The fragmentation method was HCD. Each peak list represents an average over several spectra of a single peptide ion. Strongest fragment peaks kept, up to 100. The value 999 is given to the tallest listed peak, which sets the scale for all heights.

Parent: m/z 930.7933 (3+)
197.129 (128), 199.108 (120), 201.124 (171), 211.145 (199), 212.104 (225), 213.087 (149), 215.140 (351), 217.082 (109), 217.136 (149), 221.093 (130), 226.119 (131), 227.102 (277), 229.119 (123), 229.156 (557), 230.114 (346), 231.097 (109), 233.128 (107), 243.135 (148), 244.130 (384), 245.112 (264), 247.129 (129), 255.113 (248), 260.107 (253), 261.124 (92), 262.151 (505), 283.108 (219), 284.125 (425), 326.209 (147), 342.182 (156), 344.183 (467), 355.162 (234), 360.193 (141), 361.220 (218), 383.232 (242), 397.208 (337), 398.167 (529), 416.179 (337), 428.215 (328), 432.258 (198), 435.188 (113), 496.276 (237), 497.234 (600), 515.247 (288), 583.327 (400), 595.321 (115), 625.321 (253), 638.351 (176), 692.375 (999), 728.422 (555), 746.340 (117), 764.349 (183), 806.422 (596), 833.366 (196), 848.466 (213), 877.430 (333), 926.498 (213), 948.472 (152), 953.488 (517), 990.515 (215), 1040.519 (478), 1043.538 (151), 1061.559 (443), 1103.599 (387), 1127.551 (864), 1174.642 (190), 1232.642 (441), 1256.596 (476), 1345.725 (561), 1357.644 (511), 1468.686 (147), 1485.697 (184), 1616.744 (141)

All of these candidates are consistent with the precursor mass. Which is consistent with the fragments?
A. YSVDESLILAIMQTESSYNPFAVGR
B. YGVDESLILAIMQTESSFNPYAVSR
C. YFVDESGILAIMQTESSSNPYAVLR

Answer: B

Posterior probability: 99%
Fragment ions: 262.151 is y2, 361.220 is y3, 432.258 is y4, 595.321 is y5, 692.375 is y6, 806.422 is y7, 953.488 is y8, 1040.519 is y9, 1127.551 is y10, 1256.596 is y11, 1357.644 is y12, 1485.697 is y13, 1616.744 is y14, 221.093 is b2, 435.188 is b4, 764.349 is b7, 877.430 is b8, 990.515 is b9, 1061.559 is b10, 1174.642 is b11, 1468.686 is y13-NH3, 948.472 is y17-H2O++, 746.340 is b7-H2O, 1043.538 is b10-H2O, 201.124 is internal SL, 212.104 is internal NP, 213.087 is internal TE-H2O, 217.082 is internal ES, 230.114 is internal QT, 231.097 is internal TE, 233.128 is internal PY-CO, 260.107 is internal MQ, 261.124 is internal PY